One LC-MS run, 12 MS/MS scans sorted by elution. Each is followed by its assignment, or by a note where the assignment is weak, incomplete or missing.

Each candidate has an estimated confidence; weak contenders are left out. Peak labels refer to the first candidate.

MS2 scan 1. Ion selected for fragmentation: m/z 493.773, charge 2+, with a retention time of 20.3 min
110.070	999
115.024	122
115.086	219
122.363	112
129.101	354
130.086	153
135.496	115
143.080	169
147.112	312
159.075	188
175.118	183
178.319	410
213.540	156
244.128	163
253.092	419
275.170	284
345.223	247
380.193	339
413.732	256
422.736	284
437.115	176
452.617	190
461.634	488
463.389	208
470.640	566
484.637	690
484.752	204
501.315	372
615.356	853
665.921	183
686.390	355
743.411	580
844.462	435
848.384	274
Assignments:
115.09: a2
143.08: b2
175.12: y1
244.13: b3
345.22: y3
413.73: y9-18^2
422.74: y9^2
501.32: y5
615.36: y6
686.39: y7
743.41: y8
844.46: y9
Proposed sequence: AATGANGVAVR 95%
Formula: C40H71N15O14

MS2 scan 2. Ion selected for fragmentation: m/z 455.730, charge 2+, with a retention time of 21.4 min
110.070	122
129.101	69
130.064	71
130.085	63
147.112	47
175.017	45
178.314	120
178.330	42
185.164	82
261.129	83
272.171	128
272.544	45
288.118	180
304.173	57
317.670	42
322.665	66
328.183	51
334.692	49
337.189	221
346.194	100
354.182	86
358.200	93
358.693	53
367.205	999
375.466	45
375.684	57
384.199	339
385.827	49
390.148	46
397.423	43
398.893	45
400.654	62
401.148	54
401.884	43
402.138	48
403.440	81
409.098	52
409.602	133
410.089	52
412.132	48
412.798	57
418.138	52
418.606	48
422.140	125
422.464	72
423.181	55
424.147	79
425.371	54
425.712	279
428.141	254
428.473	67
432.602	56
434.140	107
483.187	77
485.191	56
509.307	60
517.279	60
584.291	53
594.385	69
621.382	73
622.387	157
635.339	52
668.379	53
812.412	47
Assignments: nothing assigned
Proposed sequence: unassigned

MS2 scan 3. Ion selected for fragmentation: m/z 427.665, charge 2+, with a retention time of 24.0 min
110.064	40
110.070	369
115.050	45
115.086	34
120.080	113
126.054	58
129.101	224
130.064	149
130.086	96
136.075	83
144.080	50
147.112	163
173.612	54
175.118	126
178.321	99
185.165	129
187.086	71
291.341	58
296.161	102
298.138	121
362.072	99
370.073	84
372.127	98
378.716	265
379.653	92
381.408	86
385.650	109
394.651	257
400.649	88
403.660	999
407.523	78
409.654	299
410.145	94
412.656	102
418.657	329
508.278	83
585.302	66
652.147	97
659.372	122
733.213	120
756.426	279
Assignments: nothing assigned
Proposed sequence: no confident match

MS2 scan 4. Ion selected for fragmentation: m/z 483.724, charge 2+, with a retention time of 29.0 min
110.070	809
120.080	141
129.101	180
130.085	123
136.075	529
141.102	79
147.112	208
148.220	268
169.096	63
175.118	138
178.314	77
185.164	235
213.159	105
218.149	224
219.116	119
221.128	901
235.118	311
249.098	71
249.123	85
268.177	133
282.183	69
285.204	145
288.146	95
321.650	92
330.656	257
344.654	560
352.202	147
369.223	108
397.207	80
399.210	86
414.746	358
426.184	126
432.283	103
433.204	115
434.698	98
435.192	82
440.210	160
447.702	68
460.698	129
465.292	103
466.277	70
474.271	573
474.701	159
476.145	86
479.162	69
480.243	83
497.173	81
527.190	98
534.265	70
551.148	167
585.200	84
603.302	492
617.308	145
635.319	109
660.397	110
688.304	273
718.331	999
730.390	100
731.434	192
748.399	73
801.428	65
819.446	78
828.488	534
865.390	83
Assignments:
110.07: H immonium
120.08: F immonium
175.12: y1
221.13: a2
249.12: b2
399.21: y3
433.20: y7^2
603.30: y5
718.33: y6
865.39: y7
Proposed sequence: TFDGFSHR 70%
Apparently also in the isolation window: HPALDTIAK, 2+, precursor 483.27. Ions: y1 147.11, y2 218.15, b2 235.12, y4 432.28, b5 534.27, b6 635.32, y6 660.40, y7 731.43, b7 748.40, y8 828.49

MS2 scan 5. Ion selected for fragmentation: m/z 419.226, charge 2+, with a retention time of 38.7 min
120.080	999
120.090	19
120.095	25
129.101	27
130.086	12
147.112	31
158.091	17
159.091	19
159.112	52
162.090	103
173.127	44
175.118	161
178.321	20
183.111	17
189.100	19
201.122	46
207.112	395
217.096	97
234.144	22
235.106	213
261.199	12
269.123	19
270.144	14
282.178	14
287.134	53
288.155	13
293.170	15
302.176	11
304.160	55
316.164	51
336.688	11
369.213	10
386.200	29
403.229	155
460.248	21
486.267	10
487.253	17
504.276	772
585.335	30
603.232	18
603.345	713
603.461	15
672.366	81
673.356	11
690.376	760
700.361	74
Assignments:
120.08: F immonium
158.09: y1-17
173.13: internal-VT-28
175.12: y1
183.11: internal-VT-18
201.12: internal-VT
207.11: a2
217.10: b2-18
235.11: b2
270.14: internal-SVT-18
287.13: y2-17
288.16: internal-SVT
293.17: y5-18^2
302.18: y5^2
304.16: y2
316.16: b3-18
336.69: y6-18^2
386.20: y3-17
403.23: y3
486.27: y4-18
487.25: y4-17
504.28: y4
585.34: y5-18
603.35: y5
672.37: y6-18
673.36: y6-17
690.38: y6
Proposed sequence: FSVTVER 98%
Formula: C37H60N10O12

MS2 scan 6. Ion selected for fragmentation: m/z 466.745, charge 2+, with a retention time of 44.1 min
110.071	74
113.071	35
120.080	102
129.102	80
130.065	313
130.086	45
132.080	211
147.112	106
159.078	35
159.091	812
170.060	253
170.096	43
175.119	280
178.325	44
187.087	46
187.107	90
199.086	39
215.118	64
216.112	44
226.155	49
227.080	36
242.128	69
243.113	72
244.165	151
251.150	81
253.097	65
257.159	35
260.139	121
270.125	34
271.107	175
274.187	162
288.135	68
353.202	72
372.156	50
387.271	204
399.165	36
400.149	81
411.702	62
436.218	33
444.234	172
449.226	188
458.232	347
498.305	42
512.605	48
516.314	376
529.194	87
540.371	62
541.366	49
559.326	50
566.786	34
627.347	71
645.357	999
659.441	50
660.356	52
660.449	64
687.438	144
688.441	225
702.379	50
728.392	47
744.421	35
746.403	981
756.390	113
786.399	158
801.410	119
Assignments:
159.09: W immonium
175.12: y1
257.16: y2-17
260.14: a2
270.13: b2-18
274.19: y2
288.14: b2
387.27: y3
399.17: b3-18
458.23: parent-17^2
498.31: y4-18
516.31: y4
627.35: y5-18
645.36: y5
728.39: y6-18
746.40: y6
Proposed sequence: WTEELVR 99%
Formula: C42H65N11O13

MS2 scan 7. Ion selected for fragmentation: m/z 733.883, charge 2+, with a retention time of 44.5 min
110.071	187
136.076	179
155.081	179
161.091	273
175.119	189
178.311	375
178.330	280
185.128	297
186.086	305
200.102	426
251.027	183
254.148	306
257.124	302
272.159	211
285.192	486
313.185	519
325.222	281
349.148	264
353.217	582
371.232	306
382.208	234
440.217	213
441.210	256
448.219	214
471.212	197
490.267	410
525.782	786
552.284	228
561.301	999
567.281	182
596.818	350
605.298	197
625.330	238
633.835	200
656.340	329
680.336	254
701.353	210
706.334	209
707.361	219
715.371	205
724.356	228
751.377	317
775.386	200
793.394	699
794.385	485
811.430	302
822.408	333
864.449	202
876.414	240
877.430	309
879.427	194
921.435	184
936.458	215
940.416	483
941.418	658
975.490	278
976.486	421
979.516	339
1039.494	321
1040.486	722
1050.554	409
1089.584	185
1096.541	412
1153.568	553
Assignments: nothing assigned
Proposed sequence: unidentified

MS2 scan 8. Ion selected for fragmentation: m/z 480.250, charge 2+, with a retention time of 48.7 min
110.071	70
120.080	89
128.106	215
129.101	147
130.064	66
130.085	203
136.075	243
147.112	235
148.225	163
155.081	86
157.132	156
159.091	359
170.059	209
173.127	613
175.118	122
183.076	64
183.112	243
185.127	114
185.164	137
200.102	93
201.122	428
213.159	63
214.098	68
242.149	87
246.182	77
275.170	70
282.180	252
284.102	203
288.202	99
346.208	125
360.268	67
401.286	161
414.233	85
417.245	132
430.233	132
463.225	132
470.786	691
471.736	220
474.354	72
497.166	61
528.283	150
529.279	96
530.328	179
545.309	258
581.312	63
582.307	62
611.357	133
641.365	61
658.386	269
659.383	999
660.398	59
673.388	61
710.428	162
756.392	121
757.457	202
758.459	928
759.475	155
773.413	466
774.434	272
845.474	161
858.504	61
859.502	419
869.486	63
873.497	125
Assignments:
159.09: W immonium
175.12: y1
284.10: b2-17
288.20: y2
401.29: y3
471.74: parent-17^2
530.33: y4
641.37: y5-18
756.39: y6-17
773.41: y6
Proposed sequence: WNEEILR 95%
Formula: C43H66N12O13

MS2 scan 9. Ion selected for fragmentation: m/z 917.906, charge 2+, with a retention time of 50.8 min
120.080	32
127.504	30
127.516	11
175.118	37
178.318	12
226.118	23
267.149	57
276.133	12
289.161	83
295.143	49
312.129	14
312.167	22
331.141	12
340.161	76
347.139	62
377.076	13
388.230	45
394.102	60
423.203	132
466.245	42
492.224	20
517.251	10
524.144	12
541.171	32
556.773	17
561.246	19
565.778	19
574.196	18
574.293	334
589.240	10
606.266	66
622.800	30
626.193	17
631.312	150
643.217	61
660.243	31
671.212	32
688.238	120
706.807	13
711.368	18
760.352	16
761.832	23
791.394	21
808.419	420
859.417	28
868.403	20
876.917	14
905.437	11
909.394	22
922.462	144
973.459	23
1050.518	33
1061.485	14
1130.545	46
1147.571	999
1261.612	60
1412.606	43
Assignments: nothing assigned
Proposed sequence: none found

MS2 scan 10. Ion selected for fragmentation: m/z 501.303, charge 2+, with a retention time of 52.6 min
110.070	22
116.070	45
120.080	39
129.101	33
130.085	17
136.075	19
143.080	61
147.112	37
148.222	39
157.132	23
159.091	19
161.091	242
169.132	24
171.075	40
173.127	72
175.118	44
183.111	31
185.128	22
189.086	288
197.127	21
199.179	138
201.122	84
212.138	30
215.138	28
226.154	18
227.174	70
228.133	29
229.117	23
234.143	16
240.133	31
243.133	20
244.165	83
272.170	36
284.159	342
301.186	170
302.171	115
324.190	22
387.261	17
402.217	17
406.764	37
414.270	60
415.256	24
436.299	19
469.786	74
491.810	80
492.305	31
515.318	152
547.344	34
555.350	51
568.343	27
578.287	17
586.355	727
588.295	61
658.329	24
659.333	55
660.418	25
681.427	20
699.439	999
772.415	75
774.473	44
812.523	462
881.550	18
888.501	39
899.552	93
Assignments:
129.10: y1-18
130.09: y1-17
147.11: y1
157.13: internal-IA-28
161.09: a2
171.08: b2-18
173.13: internal-SI-28
183.11: internal-SI-18
185.13: internal-IA
189.09: b2
197.13: internal-TI-18
199.18: internal-II-28
201.12: internal-SI
215.14: internal-TI
226.15: y2-18
227.17: internal-II
244.17: y2
284.16: b3-18
301.19: y3
302.17: b3
387.26: a4
406.76: y8^2
414.27: y4
415.26: b4
515.32: y5
568.34: y6-18
586.36: y6
681.43: y7-18
699.44: y7
812.52: y8
881.55: y9-18
899.55: y9
Proposed sequence: TSIIATIGPK at M+1 90%
Formula: C45H81N11O14

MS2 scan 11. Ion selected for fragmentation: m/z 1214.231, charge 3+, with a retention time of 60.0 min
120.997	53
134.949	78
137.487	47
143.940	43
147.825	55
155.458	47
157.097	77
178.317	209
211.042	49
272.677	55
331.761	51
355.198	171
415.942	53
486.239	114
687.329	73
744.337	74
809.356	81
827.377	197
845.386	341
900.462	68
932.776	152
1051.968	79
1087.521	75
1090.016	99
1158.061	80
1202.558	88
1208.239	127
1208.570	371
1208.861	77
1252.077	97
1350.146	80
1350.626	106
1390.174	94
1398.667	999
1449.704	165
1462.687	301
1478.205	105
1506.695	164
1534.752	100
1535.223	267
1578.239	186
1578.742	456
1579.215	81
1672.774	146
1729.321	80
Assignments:
157.10: a2
355.20: b4
486.24: b5
744.34: b9
827.38: b10-18
845.39: b10
1090.02: b24^2
1208.24: parent-18^3
1208.57: y25^2
1252.08: y26^2
1350.15: y28^2
1398.67: y29^2
1462.69: y15
1578.24: y34^2
1578.74: y34^2 13C
Proposed sequence: SPLGMSGGGTPPVSTAAAGGMAWHPTTSGQSQSGAAQSR 60%

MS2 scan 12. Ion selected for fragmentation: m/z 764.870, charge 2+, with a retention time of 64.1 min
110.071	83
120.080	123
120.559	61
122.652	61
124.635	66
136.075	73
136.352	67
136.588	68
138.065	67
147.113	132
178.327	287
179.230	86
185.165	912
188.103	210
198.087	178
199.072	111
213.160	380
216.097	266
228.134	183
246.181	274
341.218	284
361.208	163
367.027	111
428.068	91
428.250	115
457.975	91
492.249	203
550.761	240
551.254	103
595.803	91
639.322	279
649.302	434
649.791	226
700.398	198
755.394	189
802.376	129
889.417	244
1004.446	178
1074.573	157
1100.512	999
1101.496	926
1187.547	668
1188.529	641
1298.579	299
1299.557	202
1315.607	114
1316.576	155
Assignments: nothing assigned
Proposed sequence: not identified

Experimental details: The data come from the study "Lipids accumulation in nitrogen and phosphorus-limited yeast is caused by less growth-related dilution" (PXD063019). Species listed for the study: Yarrowia lipolytica and Rhodotorula toruloides. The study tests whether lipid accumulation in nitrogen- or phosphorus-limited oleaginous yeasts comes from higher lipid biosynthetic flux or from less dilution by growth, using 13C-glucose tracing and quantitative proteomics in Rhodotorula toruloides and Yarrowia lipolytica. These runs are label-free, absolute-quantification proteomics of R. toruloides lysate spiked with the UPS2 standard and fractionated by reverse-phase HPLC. The sample: strain: IFO0880; material: cells; method: label-free data-dependent acquisition, Orbitrap Fusion Lumos. Digestion was done with trypsin. Method used for fragmentation: HCD.